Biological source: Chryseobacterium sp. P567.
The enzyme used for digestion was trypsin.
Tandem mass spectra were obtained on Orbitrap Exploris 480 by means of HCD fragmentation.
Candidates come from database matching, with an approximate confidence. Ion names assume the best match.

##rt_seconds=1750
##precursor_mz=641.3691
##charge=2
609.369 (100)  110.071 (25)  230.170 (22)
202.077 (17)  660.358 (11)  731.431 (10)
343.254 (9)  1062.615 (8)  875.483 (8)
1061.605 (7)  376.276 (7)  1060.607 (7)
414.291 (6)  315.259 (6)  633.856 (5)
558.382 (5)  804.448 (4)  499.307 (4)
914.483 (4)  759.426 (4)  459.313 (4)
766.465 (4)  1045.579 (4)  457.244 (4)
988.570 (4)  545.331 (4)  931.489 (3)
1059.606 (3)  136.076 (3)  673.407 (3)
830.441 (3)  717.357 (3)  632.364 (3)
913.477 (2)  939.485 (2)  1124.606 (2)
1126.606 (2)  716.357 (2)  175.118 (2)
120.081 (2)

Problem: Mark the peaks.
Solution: y1 376.28 | y6 939.49 | b1 343.25 | b2 414.29 | b3 545.33 | b4 660.36 | b5 759.43 | y2-64 459.31 | y3-64 558.38 | y4-64 673.41 | y5-64 804.45 | y6-64 875.48 | a1 315.26 | a5 731.43 | precursor-64^2 609.37 | precursor-18^2 632.36 | tag ion 230.17

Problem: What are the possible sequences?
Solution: (+229.16)-LAMDVM(+15.99)K(+229.16) [almost certain, 99%]